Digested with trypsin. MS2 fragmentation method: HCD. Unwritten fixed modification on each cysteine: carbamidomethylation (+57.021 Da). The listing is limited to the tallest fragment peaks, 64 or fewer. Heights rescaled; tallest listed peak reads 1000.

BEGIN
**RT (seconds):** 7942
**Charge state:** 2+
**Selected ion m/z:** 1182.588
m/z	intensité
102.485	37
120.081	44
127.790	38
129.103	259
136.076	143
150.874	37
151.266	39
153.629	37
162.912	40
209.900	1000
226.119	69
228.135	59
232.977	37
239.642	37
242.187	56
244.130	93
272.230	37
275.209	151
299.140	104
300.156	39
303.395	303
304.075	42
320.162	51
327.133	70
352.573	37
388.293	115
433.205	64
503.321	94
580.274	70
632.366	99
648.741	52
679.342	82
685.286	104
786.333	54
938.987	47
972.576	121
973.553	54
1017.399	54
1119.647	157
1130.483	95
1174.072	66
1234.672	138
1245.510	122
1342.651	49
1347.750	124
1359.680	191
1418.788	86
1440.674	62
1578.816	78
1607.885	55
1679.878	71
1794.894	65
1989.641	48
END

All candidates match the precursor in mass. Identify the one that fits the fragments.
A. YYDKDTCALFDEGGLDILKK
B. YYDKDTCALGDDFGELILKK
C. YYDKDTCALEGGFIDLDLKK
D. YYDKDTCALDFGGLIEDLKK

Answer: D, YYDKDTCALDFGGLIEDLKK. Count of matched b and y ions: 14 for A, 13 for B, 14 for C and 18 for D.

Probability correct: 0.90
Annotated peaks:
m/z 275.209: y2
m/z 388.293: y3
m/z 503.321: y4
m/z 632.366: y5
m/z 972.576: y9
m/z 1119.647: y10
m/z 1234.672: y11
m/z 1347.750: y12
m/z 1418.788: y13
m/z 1578.816: y14
m/z 1679.878: y15
m/z 1794.894: y16
m/z 327.133: b2
m/z 685.286: b5
m/z 786.333: b6
m/z 1017.399: b8
m/z 1130.483: b9
m/z 1245.510: b10
m/z 129.103: y1-H2O
m/z 299.140: a2
m/z 1174.072: p-NH3++
m/z 228.135: int. GGL
m/z 242.187: int. LK
m/z 244.130: int. DK
m/z 300.156: int. ALD
m/z 120.081: immonium F
m/z 136.076: immonium Y